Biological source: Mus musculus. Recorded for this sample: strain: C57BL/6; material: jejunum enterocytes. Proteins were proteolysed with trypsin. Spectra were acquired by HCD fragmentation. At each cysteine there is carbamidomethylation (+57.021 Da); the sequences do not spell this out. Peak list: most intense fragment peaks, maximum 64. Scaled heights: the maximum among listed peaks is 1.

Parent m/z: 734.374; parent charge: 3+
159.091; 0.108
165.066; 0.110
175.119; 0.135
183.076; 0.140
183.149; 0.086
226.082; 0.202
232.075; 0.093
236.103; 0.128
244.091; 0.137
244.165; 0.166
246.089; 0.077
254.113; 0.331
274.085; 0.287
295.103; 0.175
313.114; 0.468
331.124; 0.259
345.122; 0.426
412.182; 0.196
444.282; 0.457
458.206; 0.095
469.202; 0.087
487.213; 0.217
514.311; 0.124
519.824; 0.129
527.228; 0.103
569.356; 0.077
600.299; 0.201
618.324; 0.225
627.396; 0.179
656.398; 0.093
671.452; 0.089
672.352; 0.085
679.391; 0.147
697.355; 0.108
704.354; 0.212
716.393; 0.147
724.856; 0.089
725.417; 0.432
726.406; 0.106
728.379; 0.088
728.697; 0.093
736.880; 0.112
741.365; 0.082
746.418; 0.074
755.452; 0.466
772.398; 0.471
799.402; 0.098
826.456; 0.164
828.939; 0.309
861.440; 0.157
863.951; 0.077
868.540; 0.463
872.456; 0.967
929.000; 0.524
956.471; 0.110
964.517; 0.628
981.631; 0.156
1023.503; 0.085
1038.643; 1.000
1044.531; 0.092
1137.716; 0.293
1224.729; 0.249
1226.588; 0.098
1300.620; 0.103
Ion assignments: y4 (444.28); y12 2+ (672.35); y13 2+ (736.88); y14 2+ (772.40); y15 2+ (828.94); y16 2+ (872.46); y17 2+ (929.00); y18 2+ (964.52); y19 2+ (1044.53); b2 (274.09); b3 (345.12); b4 (458.21); y16-NH3 2+ (863.95); b5-H2O (527.23); a2 (246.09); precursor-NH3 3+ (728.70)
Putative IDs: {"[+42.0106]-ACALSIAESCRPGDKVPSIK": "80%"}
Precursor neutral mass: 2200.100 Da